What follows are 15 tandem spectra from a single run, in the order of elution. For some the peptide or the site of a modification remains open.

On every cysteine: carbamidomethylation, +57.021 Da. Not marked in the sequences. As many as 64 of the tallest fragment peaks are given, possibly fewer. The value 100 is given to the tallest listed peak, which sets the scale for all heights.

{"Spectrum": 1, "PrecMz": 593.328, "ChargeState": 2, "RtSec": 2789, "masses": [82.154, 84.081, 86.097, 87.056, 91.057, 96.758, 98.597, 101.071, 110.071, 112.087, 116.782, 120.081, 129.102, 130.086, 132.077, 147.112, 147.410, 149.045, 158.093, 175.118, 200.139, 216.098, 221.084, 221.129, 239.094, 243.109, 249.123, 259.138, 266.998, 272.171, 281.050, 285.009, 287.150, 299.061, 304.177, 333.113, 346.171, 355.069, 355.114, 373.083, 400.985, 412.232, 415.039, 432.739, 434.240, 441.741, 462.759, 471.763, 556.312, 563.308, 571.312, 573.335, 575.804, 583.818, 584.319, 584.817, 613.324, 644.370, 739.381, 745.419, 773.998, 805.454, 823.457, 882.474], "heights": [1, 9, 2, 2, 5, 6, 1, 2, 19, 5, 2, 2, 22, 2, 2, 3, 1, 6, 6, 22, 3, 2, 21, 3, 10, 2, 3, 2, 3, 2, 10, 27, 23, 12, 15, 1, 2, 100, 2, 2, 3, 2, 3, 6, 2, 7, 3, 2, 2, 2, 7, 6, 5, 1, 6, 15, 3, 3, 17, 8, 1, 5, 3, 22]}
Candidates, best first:
* FRHTAPLSTR, confident, 99%
Annotation: {"86.097": "imm L/I", "110.071": "imm H", "112.087": "imm R-17", "120.081": "imm F", "158.093": "y1-17", "175.118": "y1", "259.138": "y2-17", "287.150": "b2-17", "304.177": "b2", "346.171": "y3-17", "412.232": "b7(2+)", "432.739": "y8-18(2+)", "441.741": "y8(2+)", "556.312": "y5-17", "573.335": "y5", "584.319": "precursor-18(2+)", "584.817": "precursor-17(2+)", "613.324": "b5", "644.370": "y6", "745.419": "y7", "805.454": "b7-18", "823.457": "b7", "882.474": "y8"}

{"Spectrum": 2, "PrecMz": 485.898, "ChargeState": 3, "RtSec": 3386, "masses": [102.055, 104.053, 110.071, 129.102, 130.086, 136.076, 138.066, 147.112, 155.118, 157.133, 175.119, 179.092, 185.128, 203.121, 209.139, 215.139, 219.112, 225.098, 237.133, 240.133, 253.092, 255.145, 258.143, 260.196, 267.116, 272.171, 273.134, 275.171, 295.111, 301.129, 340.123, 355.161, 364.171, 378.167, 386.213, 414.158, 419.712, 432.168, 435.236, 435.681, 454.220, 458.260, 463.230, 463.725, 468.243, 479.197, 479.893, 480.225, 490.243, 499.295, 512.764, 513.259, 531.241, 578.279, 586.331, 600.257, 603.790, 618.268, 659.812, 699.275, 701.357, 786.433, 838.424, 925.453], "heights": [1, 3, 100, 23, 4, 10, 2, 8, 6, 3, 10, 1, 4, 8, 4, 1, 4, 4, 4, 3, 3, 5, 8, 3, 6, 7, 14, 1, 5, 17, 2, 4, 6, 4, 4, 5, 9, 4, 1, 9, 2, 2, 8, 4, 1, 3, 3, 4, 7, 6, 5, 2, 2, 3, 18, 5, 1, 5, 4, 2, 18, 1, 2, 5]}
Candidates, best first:
* HYMVSHDSINPR, confident, 99%
Annotation: {"104.053": "imm M", "110.071": "imm H", "136.076": "imm Y", "175.119": "y1", "225.098": "SH internal", "253.092": "HD internal", "255.145": "y2-17", "267.116": "YM-28 internal", "272.171": "y2", "273.134": "a2", "295.111": "YM internal", "301.129": "b2", "340.123": "SHD internal", "378.167": "b6(2+)", "386.213": "y3", "414.158": "b3-18", "419.712": "y7(2+)", "432.168": "b3", "435.681": "b7(2+)", "454.220": "y8-18(2+)", "463.230": "y8(2+)", "479.197": "b8(2+)", "479.893": "precursor-18(3+)", "480.225": "precursor-17(3+)", "499.295": "y4", "512.764": "y9(2+)", "531.241": "b4", "578.279": "y10(2+)", "586.331": "y5", "600.257": "b5-18", "618.268": "b5", "659.812": "y11(2+)", "701.357": "y6", "838.424": "y7", "925.453": "y8"}

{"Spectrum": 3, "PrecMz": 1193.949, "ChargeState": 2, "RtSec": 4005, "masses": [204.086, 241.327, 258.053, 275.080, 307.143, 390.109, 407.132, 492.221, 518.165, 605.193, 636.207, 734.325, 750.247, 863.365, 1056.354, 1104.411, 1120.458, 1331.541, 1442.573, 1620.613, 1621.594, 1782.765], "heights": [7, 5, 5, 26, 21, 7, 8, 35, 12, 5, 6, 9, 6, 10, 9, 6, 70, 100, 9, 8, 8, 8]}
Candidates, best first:
* NCDQSYCQPNPCENQGQCK, confident, 99%
Annotation: {"258.053": "b2-17", "275.080": "b2", "307.143": "y2", "390.109": "b3", "492.221": "y4", "518.165": "b4", "605.193": "b5", "734.325": "y6", "750.247": "b6-18", "863.365": "y7", "1056.354": "b8", "1120.458": "y9", "1331.541": "y11", "1442.573": "y12-17"}

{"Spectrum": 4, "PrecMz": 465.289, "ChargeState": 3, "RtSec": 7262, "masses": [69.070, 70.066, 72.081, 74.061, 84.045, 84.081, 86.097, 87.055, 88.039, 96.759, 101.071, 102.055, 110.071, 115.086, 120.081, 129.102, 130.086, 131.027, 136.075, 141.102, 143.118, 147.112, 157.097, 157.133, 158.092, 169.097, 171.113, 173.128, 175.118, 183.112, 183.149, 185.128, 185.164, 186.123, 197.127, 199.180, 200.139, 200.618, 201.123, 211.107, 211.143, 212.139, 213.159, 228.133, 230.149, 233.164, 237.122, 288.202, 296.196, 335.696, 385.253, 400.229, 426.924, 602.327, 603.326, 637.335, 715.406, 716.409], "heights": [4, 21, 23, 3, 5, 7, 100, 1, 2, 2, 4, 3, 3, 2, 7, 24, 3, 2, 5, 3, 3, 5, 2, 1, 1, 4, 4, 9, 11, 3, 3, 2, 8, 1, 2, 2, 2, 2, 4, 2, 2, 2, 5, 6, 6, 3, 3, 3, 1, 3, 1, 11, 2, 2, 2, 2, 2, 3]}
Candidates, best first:
* IGITKPITAVPQR, leaning, 65%
Annotation: {"70.066": "imm P", "72.081": "imm V", "74.061": "imm T", "84.045": "imm Q-17", "84.081": "imm K-17", "86.097": "imm L/I", "101.071": "imm Q", "143.118": "a2", "158.092": "y1-17", "171.113": "b2", "175.118": "y1", "183.149": "PI-28 internal", "197.127": "VP internal", "200.618": "y3(2+)", "211.143": "PI internal", "212.139": "TK-18 internal", "230.149": "TK internal", "400.229": "y3"}

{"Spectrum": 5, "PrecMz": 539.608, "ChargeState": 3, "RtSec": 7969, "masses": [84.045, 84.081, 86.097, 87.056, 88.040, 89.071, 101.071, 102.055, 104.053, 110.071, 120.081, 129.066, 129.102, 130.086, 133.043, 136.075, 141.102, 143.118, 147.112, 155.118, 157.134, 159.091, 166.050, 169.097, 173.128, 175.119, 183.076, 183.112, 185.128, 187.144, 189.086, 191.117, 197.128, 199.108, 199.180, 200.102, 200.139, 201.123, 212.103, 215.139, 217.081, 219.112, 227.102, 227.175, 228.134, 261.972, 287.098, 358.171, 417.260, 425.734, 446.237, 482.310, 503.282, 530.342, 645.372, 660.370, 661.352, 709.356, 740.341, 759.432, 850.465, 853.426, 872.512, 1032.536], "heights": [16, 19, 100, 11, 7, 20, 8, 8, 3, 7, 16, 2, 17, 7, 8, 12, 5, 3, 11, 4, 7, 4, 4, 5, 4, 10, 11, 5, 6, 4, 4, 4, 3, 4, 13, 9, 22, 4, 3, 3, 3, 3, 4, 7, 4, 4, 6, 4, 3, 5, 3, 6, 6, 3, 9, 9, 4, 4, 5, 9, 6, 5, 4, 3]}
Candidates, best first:
* AQGDNVCIVDELRK, fairly confident, 90%
Annotation: {"84.045": "imm E-18", "84.081": "imm K-17", "86.097": "imm L/I", "87.056": "imm N", "88.040": "imm D", "101.071": "imm Q", "102.055": "imm E", "129.102": "y1-18", "130.086": "y1-17", "133.043": "imm C(cam)", "147.112": "y1", "183.076": "b2-17", "200.102": "b2", "200.139": "y3-17(2+)", "287.098": "GDN internal", "660.370": "y5", "709.356": "y12(2+)", "759.432": "y6", "872.512": "y7", "1032.536": "y8"}

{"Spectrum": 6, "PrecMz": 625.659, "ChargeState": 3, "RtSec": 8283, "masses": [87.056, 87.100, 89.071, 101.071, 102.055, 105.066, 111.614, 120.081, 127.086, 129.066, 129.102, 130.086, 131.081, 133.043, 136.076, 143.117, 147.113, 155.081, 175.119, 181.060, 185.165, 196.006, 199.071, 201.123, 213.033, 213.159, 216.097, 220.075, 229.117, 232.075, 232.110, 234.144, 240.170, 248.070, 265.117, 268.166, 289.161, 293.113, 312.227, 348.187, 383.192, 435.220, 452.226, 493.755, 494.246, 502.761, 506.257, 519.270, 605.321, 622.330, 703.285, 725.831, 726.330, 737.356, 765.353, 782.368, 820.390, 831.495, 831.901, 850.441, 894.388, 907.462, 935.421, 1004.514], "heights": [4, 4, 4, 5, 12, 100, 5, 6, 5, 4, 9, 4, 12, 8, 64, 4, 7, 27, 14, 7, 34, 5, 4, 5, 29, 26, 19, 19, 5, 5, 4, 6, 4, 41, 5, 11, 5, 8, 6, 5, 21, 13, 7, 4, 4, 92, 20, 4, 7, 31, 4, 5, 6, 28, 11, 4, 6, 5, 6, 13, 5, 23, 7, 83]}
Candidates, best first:
* VIVITGDNKDTAEAICR, fairly confident, 90%
Annotation: {"87.056": "imm N", "102.055": "imm E", "133.043": "imm C(cam)", "175.119": "y1", "185.165": "a2", "213.159": "b2", "312.227": "b3", "519.270": "y4", "605.321": "b12-18(2+)", "725.831": "y13(2+)", "726.330": "y13(2+) iso1", "782.368": "y14(2+)", "820.390": "y7", "831.901": "y15(2+)", "935.421": "y8"}
Likely interfering peptide: SCPGLDGLYNR/2 at m/z 626.29, with b2 248.070, y2 289.161, y3 452.226, y5 622.330, y6 737.356, y7 850.441, y8 907.462, y9 1004.514

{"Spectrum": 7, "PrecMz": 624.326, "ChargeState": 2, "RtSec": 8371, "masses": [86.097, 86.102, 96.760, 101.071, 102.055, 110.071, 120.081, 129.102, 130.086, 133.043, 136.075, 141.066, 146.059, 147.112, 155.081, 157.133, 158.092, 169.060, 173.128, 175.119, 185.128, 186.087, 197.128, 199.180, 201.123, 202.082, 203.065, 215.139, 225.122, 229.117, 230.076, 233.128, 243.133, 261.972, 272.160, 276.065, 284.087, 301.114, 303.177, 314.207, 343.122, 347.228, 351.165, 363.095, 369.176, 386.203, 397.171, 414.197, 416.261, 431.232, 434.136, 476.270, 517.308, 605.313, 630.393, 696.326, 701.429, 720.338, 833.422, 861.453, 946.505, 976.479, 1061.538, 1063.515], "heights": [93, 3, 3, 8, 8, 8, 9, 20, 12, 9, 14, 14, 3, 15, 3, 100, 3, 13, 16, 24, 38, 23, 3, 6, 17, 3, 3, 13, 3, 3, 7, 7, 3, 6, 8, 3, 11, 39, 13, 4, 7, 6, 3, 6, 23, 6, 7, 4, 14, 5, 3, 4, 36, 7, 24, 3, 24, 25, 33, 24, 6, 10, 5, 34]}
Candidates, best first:
* ALSDCALTIQR, confident, 99%
Annotation: {"86.097": "imm L/I", "101.071": "imm Q", "133.043": "imm C(cam)", "157.133": "a2", "158.092": "y1-17", "173.128": "LS-28 internal", "175.119": "y1", "185.128": "b2", "197.128": "LT-18 internal", "201.123": "LS internal", "203.065": "SD internal", "215.139": "LT internal", "272.160": "b3", "276.065": "DC internal", "303.177": "y2", "363.095": "SDC internal", "369.176": "b4-18", "416.261": "y3", "431.232": "y7(2+)", "434.136": "SDCA internal", "517.308": "y4", "630.393": "y5", "701.429": "y6", "861.453": "y7", "976.479": "y8", "1063.515": "y9"}
Likely interfering peptide: ANDLIDEESIK/2 at m/z 623.81, with y1 147.112, b2 186.087, b3 301.114, y3 347.228, b4 414.197, y4 476.270, y5 605.313, y6 720.338, y7 833.422, y8 946.505, y9 1061.538

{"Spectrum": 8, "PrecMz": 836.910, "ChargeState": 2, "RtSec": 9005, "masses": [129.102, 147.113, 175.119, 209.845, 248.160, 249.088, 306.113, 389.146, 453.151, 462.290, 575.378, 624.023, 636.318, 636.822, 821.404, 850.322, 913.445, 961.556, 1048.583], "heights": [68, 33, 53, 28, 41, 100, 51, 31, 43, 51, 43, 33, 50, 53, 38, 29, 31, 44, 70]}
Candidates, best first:
* M(+15.99)TGM(+15.99)ATSTDAVLTITK, confident, 99%
Annotation: {"129.102": "y1-18", "147.113": "y1", "248.160": "y2", "249.088": "b2", "306.113": "b3", "389.146": "b4-64", "453.151": "b4", "462.290": "y4", "575.378": "y5", "961.556": "y9", "1048.583": "y10"}

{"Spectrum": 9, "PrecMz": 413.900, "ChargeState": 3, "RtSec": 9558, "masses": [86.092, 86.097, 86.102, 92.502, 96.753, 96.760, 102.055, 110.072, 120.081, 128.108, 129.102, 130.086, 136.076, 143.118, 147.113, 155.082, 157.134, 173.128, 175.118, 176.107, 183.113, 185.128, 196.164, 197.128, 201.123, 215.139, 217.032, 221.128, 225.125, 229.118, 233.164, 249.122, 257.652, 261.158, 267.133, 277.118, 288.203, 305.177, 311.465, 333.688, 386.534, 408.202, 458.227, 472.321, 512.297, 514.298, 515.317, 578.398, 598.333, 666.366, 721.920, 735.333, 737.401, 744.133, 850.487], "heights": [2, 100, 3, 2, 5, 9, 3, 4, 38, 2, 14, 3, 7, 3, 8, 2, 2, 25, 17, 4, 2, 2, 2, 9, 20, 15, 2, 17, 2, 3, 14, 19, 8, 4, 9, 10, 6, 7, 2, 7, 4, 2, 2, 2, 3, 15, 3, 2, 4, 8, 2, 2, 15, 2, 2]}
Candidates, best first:
* IFEIAGPSLHR, confident, 98%
Annotation: {"86.097": "imm L/I", "102.055": "imm E", "110.072": "imm H", "120.081": "imm F", "155.082": "GP internal", "157.134": "IA-28 internal", "173.128": "SL-28 internal", "175.118": "y1", "183.113": "SL-18 internal", "185.128": "IA internal", "201.123": "SL internal", "233.164": "a2", "249.122": "FE-28 internal", "261.158": "b2", "277.118": "FE internal", "305.177": "y5(2+)", "333.688": "y6(2+)", "512.297": "y4", "666.366": "y6", "737.401": "y7", "850.487": "y8"}

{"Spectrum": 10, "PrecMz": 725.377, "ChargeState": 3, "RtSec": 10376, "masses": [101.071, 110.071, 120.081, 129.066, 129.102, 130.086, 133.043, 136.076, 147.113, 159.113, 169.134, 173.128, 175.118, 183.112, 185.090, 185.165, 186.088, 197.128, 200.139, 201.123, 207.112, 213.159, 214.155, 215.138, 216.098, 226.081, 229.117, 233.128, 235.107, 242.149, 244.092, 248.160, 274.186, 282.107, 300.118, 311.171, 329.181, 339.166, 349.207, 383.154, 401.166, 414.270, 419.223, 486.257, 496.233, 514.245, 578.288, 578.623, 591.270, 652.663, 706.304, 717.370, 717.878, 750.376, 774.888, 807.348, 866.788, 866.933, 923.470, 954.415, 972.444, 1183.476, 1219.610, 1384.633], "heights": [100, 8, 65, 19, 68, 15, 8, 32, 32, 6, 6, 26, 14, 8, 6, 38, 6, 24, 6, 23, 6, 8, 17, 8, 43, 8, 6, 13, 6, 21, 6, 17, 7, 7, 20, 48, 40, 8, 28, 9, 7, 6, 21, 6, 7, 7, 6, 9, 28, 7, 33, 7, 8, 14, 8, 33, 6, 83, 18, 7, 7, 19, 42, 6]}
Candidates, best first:
* ISQLPSDTLGEDDKNVLTTK, confident, 99%
Annotation: {"101.071": "imm Q", "129.102": "y1-18", "130.086": "y1-17", "147.113": "y1", "173.128": "a2", "183.112": "b2-18", "201.123": "b2", "248.160": "y2", "282.107": "PSD-18 internal", "300.118": "PSD internal", "311.171": "b3-18", "329.181": "b3", "349.207": "y3", "401.166": "PSDT internal", "717.370": "y13(2+)", "717.878": "y13(2+) iso1", "774.888": "y14(2+)", "866.933": "y16(2+)", "923.470": "y17(2+)", "1219.610": "y11"}

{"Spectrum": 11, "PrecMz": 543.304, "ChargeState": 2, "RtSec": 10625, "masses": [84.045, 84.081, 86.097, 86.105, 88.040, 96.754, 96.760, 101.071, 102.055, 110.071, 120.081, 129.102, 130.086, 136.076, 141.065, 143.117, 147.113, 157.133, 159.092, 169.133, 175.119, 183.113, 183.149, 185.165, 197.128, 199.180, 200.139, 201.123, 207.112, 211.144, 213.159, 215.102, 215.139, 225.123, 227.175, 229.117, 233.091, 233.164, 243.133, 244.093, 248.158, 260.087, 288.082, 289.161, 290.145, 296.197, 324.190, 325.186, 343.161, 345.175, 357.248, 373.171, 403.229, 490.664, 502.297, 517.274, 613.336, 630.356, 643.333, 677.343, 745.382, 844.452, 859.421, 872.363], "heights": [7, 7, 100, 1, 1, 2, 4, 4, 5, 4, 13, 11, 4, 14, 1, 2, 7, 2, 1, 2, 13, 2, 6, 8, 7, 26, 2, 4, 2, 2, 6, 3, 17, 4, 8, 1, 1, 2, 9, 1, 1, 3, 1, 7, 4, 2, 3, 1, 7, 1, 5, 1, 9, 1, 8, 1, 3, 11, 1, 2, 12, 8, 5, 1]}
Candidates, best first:
* LLNDLIDNR, fairly confident, 90%
Annotation: {"86.097": "imm L/I", "88.040": "imm D", "175.119": "y1", "199.180": "a2", "201.123": "DL-28 internal", "227.175": "b2", "229.117": "DL internal", "289.161": "y2", "324.190": "b3-17", "343.161": "LND internal", "517.274": "y4", "630.356": "y5", "745.382": "y6", "859.421": "y7"}

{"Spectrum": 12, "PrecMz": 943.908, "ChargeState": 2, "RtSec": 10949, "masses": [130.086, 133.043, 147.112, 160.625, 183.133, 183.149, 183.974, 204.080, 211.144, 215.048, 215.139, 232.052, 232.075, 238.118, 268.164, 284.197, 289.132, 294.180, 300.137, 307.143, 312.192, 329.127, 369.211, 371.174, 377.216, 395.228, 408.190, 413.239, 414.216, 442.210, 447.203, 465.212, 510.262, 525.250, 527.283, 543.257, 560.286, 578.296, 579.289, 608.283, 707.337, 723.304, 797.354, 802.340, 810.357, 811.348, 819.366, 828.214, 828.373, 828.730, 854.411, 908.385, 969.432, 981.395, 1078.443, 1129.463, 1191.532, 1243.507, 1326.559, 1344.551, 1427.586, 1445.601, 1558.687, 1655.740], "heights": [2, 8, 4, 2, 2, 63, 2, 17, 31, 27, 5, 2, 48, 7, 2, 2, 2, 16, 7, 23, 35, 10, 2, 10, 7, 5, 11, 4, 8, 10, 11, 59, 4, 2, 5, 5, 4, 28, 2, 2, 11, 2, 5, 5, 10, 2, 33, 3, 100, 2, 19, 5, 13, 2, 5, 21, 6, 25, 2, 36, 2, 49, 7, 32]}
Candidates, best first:
* ACPLTTNCDFEIGTCK, confident, 99%
Annotation: {"130.086": "y1-17", "133.043": "imm C(cam)", "147.112": "y1", "183.149": "PL-28 internal", "204.080": "a2", "211.144": "PL internal", "215.139": "LT internal", "232.075": "b2", "289.132": "y2-18", "294.180": "PLT-18 internal", "307.143": "y2", "312.192": "PLT internal", "329.127": "b3", "371.174": "CPL internal", "408.190": "y3", "413.239": "PLTT internal", "414.216": "a4", "442.210": "b4", "447.203": "y4-18", "465.212": "y4", "525.250": "b5-18", "527.283": "PLTTN internal", "543.257": "b5", "560.286": "y5-18", "578.296": "y5", "707.337": "y6", "723.304": "y12(2+)", "819.366": "y14-18(2+)", "828.373": "y14(2+)", "854.411": "y7", "908.385": "y15(2+)", "969.432": "y8", "1129.463": "y9", "1243.507": "y10", "1344.551": "y11", "1427.586": "y12-18", "1445.601": "y12", "1558.687": "y13", "1655.740": "y14"}

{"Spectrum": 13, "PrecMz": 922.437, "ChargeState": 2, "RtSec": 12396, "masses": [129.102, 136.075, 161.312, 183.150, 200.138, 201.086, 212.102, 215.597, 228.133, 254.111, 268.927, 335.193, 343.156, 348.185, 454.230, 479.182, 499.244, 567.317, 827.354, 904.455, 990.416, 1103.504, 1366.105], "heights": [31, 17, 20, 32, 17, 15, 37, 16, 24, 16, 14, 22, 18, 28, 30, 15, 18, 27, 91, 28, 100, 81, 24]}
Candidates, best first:
* SSPNLEIIYGGSYDNSK, fairly confident, 90%
Annotation: {"129.102": "y1-18", "136.075": "imm Y", "200.138": "NL-28 internal", "212.102": "PN internal", "228.133": "NL internal", "254.111": "b3-18", "348.185": "y3", "454.230": "PNLE internal", "499.244": "b5", "567.317": "PNLEI internal", "827.354": "y8", "990.416": "y9", "1103.504": "y10"}

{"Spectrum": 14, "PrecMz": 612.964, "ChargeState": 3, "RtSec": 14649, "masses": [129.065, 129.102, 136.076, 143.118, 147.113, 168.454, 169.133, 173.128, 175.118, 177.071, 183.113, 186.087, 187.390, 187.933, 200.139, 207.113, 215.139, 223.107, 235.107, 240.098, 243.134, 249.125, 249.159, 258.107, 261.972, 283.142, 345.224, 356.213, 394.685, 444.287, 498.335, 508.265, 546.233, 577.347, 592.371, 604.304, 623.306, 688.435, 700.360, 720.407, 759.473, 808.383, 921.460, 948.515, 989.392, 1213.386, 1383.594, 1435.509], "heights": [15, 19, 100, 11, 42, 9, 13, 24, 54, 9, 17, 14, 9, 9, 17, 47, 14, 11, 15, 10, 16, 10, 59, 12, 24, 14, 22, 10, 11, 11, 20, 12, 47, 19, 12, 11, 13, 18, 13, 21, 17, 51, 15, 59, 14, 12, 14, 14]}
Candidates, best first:
* M(+15.99)GQNVLEQLGQDDFVK, fairly confident, 90%
Annotation: {"129.102": "y1-18", "147.113": "y1", "177.071": "a2", "546.233": "b5", "623.306": "y5", "808.383": "y7", "921.460": "y8"}

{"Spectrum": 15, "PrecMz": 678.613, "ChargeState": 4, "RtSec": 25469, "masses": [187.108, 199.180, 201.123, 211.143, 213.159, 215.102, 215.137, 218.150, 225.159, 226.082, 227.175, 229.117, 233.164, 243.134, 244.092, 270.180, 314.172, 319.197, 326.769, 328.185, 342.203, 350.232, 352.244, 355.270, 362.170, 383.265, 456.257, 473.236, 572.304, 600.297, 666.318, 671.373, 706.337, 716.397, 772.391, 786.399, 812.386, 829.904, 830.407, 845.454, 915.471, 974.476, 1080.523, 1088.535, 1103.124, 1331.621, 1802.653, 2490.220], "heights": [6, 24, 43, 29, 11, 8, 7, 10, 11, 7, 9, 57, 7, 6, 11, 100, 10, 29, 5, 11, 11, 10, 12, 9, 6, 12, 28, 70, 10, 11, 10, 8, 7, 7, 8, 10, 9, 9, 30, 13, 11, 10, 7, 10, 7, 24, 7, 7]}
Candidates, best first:
* GVLLPLFDVVDLVDQNEEFLHTAK, confident, 99%
Annotation: {"187.108": "DV-28 internal", "199.180": "LL-28 internal", "201.123": "y2-17", "211.143": "LP internal", "213.159": "VL internal", "215.102": "DV internal", "218.150": "y2", "227.175": "LL internal", "229.117": "DL internal", "244.092": "DQ internal", "270.180": "b3", "314.172": "DVV internal", "319.197": "y3", "328.185": "VDL internal", "355.270": "a4", "362.170": "FDV internal", "383.265": "b4", "456.257": "y4", "473.236": "PLFD internal", "572.304": "PLFDV internal", "666.318": "y11(2+)", "671.373": "PLFDVV internal", "772.391": "y13(2+)", "829.904": "y14(2+)", "845.454": "y7", "1088.535": "y9", "1331.621": "y11"}

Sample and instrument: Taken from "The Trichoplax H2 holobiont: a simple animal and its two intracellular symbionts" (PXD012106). The sample under study is from Trichoplax sp. H2. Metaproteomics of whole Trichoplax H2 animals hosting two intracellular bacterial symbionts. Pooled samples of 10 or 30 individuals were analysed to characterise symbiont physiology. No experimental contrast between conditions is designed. Digested with trypsin. Run on Q Exactive, fragmented with HCD.